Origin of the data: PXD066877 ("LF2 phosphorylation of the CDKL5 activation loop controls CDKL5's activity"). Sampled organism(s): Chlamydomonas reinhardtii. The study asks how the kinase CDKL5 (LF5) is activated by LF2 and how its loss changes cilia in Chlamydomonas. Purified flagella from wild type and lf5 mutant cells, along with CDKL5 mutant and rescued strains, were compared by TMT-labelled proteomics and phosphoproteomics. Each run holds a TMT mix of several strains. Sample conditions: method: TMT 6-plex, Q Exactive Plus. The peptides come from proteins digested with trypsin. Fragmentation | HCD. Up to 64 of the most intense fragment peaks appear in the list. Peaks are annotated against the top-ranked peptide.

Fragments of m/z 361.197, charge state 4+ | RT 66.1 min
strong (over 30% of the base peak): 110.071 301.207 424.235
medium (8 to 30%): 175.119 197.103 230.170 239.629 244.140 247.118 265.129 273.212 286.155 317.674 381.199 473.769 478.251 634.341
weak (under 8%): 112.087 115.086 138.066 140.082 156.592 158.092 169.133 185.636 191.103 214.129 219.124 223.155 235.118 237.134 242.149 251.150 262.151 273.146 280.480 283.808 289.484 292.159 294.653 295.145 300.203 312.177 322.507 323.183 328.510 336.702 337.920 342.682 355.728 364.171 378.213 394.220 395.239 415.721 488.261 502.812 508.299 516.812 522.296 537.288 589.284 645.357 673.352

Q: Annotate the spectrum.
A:
* 175.119 = y_1
* 312.177 = y_2
* 156.592 = y_2++
* 301.207 = b_1
* 355.728 = b_5++
* 537.288 = b_8++
* 158.092 = y_1-NH3
* 317.674 = y_6-H3PO4++
* 424.235 = y_8-H3PO4++
* 473.769 = y_9-H3PO4++
* 522.296 = y_10-H3PO4++
* 516.812 = b_9-H3PO4++
* 273.212 = a_1
* 336.702 = precursor-H3PO4++++
* 214.129 = internal-GR
* 110.071 = imm(H)
* 112.087 = imm(R-NH3)
* 230.170 = intact tag

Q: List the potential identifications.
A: [TMT6plex]-APVGRPVS[Phospho]GHR (confidence 99%)

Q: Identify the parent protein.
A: Uncharacterized protein (CHLRE_06g278194v5, A8J907), residues 400 to 410.

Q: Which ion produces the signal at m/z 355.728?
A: That's b_5++ at m/z 355.728, in other words the first 5 residues (APVGR), charge 2+.

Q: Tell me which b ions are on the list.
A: b1, b5 and b8.